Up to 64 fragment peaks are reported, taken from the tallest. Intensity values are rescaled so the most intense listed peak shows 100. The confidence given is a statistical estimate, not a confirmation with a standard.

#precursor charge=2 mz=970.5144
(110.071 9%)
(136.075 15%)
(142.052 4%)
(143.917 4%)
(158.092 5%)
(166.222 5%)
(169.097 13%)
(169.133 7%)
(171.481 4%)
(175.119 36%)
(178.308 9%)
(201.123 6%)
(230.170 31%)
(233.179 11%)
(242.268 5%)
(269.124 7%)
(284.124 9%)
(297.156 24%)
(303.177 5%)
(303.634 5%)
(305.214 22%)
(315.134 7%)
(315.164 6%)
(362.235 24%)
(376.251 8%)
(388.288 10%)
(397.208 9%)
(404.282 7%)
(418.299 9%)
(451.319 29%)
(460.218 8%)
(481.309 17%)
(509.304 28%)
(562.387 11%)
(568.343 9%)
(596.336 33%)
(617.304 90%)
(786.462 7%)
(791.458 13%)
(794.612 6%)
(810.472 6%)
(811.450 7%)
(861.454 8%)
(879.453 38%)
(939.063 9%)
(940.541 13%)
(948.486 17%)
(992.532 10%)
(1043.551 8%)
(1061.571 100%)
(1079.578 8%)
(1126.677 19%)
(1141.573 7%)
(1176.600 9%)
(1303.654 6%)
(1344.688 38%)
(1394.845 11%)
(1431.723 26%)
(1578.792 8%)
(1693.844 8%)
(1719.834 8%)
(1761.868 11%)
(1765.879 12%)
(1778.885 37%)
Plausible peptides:
* [TMTpro]-GFSPADISVQW[Dioxidation]LQR - strong
Chemical formula: C81[13C]7H135N21[15N]2O26
Monoisotopic mass: 1939.0124 Da
Precursor mass error: +0.9 ppm
Share of listed intensity explained: 60%
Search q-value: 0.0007
Source protein: Immunoglobulin heavy constant mu (Ighm, P01872)
Organism: Mus musculus
Residues the ladder does not order: P4-A5, V9-L12
Explained peaks:
175.119	y1
303.177	y2
861.454	y6
948.486	y7
1061.571	y8
1176.600	y9
1344.688	y11
1431.723	y12
1578.792	y13
362.235	b1
509.304	b2
596.336	b3
879.453	b6
992.532	b7
158.092	y1-NH3
617.304	y4-NH3
481.309	a2
568.343	a3
169.097	int(PA)
201.123	int(IS)
284.124	int(PAD)
297.156	int(SVQ-H2O)
315.164	int(SVQ)
397.208	int(PADI)
460.218	int(QW[Dioxidation]L)
305.214	tag ion

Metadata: Sample species: Mus musculus. Experimental condition: strain: C57BL/6J; genotype: wild type; mixed in run: ages 6, 15, 24 and 30 months. Digest: trypsin. Instrument: Orbitrap Fusion Lumos.